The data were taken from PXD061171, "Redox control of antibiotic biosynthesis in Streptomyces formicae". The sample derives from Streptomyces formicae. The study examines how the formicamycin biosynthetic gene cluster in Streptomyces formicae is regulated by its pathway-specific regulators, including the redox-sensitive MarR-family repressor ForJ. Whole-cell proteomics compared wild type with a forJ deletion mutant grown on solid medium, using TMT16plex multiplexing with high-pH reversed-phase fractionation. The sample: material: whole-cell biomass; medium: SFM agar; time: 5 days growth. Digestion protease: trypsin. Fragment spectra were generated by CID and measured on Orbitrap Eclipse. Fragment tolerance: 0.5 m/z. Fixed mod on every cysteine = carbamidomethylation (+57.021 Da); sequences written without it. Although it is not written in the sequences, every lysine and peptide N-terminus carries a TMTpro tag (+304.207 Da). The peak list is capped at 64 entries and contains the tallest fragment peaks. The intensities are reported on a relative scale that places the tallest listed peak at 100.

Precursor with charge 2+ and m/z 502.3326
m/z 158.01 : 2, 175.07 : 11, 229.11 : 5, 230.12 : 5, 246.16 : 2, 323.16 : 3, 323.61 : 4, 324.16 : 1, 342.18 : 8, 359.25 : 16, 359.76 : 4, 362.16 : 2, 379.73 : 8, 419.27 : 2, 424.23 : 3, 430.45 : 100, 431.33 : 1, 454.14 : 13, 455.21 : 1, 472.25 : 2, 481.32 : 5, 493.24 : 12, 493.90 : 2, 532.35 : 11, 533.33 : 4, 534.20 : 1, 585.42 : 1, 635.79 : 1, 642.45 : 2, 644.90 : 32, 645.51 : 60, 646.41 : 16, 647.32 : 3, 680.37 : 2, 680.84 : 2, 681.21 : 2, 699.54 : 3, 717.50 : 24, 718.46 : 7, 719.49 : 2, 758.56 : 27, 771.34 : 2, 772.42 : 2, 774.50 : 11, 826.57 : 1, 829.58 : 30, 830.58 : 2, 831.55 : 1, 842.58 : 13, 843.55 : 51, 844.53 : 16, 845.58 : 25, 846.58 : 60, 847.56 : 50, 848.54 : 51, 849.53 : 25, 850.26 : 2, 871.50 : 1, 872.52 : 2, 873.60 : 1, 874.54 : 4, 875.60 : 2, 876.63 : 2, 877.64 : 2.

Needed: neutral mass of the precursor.
1002.651 Da; that is (m/z − 1.00728) times 2.

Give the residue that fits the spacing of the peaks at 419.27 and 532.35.
A residue mass of 113.08, that of leucine or isoleucine (L/I), matches the observed gap of 113.08.

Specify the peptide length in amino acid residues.
Residue count: 7.

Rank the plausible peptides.
GGIILAR
Estimated confidence: highly likely

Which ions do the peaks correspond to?
y1-17 (158.01); y1 (175.07); y2-17 (229.11); y3-17 (342.18); y3 (359.25); b2 (419.27); precursor-18(2+) (493.24); b3 (532.35); b3 iso1 (533.33); b4 (645.51); b4 iso1 (646.41); b5 (758.56); b6 (829.58); b6 iso1 (830.58)

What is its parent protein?
Serine hydroxymethyltransferase (glyA, A0A291QG22), residues 236 to 242; number of other genes with the same peptide: 1.

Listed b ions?
b2, b3, b4, b5 and b6.

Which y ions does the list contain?
y1 and y3.